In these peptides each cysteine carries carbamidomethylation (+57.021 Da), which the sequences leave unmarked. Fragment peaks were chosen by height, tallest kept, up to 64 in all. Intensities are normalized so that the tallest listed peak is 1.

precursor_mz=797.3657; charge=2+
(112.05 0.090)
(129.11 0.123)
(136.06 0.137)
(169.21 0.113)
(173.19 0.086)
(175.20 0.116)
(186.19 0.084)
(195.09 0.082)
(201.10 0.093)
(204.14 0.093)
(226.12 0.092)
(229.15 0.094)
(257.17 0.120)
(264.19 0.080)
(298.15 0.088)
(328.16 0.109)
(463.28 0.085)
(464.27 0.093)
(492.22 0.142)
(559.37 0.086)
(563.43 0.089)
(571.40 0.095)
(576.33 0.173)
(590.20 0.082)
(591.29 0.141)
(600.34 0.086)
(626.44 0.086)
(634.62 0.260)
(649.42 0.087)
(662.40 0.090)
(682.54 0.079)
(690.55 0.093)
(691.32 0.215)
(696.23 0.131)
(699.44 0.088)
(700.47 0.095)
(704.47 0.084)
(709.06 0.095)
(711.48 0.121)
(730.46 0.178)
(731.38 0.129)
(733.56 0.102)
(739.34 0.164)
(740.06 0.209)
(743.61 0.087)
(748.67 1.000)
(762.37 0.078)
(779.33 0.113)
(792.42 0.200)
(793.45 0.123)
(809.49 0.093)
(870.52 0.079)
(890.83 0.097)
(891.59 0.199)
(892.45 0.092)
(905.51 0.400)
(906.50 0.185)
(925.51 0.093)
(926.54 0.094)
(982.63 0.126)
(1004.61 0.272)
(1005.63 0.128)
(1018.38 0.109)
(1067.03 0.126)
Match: DLS(+79.97)GHVLTDISSNR
Est. probability: 99%
Other candidates: none in contention
Chemical formula: C62H105N20O27P
Calculated mass: 1592.7196 Da
Explained intensity: 47%
Taxon: Homo sapiens
Measured neutral mass: 1592.717 Da
Residues the ladder does not order: S3-G4, S11-N13
Assignments: 175.20 (y1) | 463.28 (y4) | 576.33 (y5) | 691.32 (y6) | 792.42 (y7) | 905.51 (y8) | 1004.61 (y9) | 571.40 (y10++) | 740.06 (y13++) | 229.15 (b2) | 590.20 (b5) | 1018.38 (b9) | 298.15 (b3-H3PO4) | 492.22 (b5-H3PO4) | 591.29 (b6-H3PO4) | 704.47 (b7-H3PO4) | 201.10 (a2) | 748.67 (parent-H3PO4++) | 793.45 (y7 M+1) | 906.50 (y8 M+1) | 1005.63 (y9 M+1)

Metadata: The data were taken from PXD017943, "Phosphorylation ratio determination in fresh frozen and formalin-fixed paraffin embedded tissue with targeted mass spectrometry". The sample derives from Homo sapiens. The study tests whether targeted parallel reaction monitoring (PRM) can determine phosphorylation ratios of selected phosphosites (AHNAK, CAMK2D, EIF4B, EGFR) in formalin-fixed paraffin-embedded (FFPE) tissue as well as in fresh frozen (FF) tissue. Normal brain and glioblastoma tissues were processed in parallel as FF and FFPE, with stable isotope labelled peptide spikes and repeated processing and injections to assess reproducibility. Tandem mass spectra were obtained on Orbitrap Fusion Lumos. The fragment scans are low resolution (about ±0.5 m/z).